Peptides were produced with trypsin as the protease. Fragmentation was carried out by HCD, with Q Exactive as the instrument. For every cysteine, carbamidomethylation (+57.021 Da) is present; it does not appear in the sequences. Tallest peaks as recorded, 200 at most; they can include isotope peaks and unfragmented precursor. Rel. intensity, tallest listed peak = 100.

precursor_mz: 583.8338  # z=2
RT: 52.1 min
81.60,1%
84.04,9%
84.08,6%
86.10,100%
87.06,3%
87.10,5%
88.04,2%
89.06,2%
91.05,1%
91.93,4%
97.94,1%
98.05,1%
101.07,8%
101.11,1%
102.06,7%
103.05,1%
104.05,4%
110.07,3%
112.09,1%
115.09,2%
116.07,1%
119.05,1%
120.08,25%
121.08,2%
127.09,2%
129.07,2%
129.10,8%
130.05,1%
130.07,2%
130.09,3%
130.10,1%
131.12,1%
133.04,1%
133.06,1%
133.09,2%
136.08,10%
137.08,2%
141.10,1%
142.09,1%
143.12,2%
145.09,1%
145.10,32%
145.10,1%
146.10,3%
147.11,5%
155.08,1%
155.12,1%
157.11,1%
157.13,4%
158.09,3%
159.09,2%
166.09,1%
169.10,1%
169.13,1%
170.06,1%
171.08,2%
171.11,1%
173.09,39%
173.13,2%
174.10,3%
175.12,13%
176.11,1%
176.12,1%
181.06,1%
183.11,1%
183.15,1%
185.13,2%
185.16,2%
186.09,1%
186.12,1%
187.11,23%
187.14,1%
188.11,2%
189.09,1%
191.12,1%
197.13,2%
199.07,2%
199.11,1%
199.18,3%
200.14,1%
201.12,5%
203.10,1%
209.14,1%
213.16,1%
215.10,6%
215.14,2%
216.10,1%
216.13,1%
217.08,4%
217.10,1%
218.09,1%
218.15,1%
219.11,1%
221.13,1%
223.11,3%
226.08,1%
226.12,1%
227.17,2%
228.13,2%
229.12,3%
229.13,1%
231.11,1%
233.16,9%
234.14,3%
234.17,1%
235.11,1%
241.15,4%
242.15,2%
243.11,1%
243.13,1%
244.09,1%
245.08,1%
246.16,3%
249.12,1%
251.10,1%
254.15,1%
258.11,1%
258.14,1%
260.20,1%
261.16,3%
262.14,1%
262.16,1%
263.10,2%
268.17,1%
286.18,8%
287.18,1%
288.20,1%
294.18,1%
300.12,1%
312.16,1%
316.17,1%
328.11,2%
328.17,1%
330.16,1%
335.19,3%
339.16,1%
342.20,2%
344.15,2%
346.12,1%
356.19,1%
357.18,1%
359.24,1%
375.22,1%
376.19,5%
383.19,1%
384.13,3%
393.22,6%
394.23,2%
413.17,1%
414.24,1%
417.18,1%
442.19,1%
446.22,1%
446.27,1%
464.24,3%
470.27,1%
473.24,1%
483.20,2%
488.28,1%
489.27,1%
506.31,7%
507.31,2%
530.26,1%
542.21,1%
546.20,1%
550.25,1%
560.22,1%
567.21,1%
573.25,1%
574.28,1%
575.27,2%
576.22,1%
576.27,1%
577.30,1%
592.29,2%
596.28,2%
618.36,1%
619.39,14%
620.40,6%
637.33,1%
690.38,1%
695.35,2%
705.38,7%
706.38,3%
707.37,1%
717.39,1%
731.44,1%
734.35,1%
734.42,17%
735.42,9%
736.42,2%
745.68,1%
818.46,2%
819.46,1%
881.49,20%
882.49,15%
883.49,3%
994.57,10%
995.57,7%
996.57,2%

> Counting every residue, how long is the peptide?
Number of residues: 10.

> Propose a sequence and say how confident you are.
TALFN[Deamidated]LLFAR
Confidence: confident

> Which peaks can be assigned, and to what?
mz,ion
86.10,imm(L/I)
173.09,b2
145.10,a2
120.08,imm(F)
881.49,y7
734.42,y6
882.49,y7 13C
619.39,y5
175.12,y1
994.57,y8
233.16,internal LF-CO
735.42,y6 13C
286.18,b3
506.31,y4
995.57,y8 13C
393.22,y3
620.40,y5 13C
87.10,imm(L/I) 13C
376.19,internal LFN[Deamidated]
201.12,internal N[Deamidated]L-CO
157.13,internal AL-CO
174.10,b2 13C
246.16,y2
883.49,y7 13C2
146.10,a2 13C
199.18,internal LL-CO
261.16,internal LF
158.09,y1-NH3
229.12,internal N[Deamidated]L
185.13,internal AL
227.17,internal LL
996.57,y8 13C2
342.20,internal N[Deamidated]LL
263.10,internal FN[Deamidated]
507.31,y4 13C
736.42,y6 13C2
394.23,y3 13C
121.08,imm(F) 13C
234.17,internal LF-CO 13C
268.17,b3-H2O
489.27,internal LFN[Deamidated]L
229.13,y2-NH3
287.18,b3 13C
155.08,b2-H2O
157.11,y1-H2O
112.09,imm(R-NH3)
530.26,b5-H2O
717.39,y6-NH3
262.16,internal LF 13C
176.12,y1 13C
235.11,internal FN[Deamidated]-CO
219.11,internal FA
191.12,internal FA-CO

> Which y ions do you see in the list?
y1, y2, y3, y4, y5, y6, y7 and y8.